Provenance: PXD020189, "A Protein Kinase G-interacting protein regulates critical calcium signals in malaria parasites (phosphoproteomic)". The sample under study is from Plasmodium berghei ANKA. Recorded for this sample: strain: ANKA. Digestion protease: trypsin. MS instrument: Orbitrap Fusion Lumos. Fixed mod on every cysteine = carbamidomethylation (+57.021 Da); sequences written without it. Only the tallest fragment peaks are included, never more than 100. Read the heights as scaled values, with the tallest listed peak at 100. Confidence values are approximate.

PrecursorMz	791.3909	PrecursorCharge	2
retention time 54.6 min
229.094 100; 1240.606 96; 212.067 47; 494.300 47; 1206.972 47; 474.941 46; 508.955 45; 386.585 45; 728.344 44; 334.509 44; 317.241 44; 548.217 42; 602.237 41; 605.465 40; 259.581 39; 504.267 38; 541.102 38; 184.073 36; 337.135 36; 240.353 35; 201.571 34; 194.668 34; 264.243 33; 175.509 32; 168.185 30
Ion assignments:
  212.067 b2-NH3
  229.094 b2
  494.300 y4
  1240.606 y11
Top hit: NNLSNESTLDFVTK
Match confidence: low, 60%